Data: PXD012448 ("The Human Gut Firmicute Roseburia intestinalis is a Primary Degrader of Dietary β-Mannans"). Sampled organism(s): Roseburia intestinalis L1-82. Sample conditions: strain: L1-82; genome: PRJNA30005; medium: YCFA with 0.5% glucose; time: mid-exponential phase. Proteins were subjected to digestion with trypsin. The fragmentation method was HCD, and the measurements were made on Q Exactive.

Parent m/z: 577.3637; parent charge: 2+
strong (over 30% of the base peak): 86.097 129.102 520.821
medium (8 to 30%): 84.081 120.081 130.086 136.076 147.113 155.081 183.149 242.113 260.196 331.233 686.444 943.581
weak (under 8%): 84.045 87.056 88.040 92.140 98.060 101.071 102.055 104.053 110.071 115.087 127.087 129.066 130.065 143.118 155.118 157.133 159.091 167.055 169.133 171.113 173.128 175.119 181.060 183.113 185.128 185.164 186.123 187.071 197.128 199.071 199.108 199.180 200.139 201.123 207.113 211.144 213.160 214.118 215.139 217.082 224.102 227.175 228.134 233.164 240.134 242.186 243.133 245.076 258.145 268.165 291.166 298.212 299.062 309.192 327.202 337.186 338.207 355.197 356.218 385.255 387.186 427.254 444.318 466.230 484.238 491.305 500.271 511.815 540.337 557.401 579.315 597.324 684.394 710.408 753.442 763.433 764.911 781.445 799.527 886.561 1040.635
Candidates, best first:
* LPGSIELIALK (0.99)
PTMs: none
Monoisotopic mass: 1152.7118 Da
Precursor mass error: +0.9 ppm
Intensity explained: 75%
Backbone bonds with an ion: 10 of 10
Source protein: Methylthioribose-1-phosphate isomerase (mtnA, A0AAQ2UEX2)
Precursor neutral mass: 1152.713 Da
Residues the ladder does not order: none
What each peak is: 147.11 -> y1, 260.20 -> y2, 331.23 -> y3, 444.32 -> y4, 557.40 -> y5, 686.44 -> y6, 799.53 -> y7, 886.56 -> y8, 943.58 -> y9, 1040.64 -> y10, 520.82 -> y10++, 211.14 -> b2, 268.17 -> b3, 355.20 -> b4, 597.32 -> b6, 710.41 -> b7, 129.10 -> y1-H2O, 130.09 -> y1-NH3, 242.19 -> y2-H2O, 511.82 -> y10-H2O++, 337.19 -> b4-H2O, 579.32 -> b6-H2O, 183.15 -> a2, 327.20 -> a4, 127.09 -> internal-PG-CO, 155.08 -> internal-PG, 157.13 -> internal-IA-CO, 173.13 -> internal-SI-CO, 183.11 -> internal-SI-H2O, 185.13 -> internal-IA, 199.18 -> internal-LI-CO, 201.12 -> internal-SI, 215.14 -> internal-IE-CO, 224.10 -> internal-PGS-H2O, 227.18 -> internal-LI, 240.13 -> internal-GSI-H2O, 242.11 -> internal-PGS, 243.13 -> internal-IE, 258.15 -> internal-GSI, 298.21 -> internal-LIA, 338.21 -> internal-IEL-H2O, 356.22 -> internal-IEL, 387.19 -> internal-GSIE, 427.25 -> internal-ELIA, 484.24 -> internal-PGSIE, 84.05 -> imm(E-H2O), 84.08 -> imm(K-NH3), 86.10 -> imm(L/I), 102.06 -> imm(E)